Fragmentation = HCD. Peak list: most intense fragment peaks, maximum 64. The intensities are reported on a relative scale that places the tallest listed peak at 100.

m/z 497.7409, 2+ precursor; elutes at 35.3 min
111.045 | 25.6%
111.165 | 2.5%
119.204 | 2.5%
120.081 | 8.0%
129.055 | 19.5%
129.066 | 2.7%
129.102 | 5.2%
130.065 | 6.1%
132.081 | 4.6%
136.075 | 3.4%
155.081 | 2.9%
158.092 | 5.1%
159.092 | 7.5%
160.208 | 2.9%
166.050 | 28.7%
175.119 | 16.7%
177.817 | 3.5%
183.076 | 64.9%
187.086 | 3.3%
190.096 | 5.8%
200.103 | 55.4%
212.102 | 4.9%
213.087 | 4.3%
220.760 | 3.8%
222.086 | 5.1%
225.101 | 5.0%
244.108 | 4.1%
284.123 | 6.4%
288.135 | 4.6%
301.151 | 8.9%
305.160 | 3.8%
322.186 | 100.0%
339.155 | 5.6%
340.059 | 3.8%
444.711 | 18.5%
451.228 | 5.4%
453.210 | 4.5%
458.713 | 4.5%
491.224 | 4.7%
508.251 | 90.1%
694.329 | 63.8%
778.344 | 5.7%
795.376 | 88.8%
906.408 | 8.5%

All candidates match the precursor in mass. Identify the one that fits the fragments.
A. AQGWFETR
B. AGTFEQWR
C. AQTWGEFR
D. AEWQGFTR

AQTWGEFR, choice C.

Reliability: 0.99
Peaks accounted for:
120.081  imm(F)
158.092  y1-NH3
159.092  imm(W)
175.119  y1
183.076  b2-NH3
200.103  b2
244.108  internal WG
284.123  b3-NH3
288.135  internal TW
301.151  b3
305.160  y2-NH3
322.186  y2
339.155  y5-NH3++
451.228  y3
491.224  y4-NH3
508.251  y4
694.329  y5
778.344  y6-NH3
795.376  y6
906.408  y7-NH3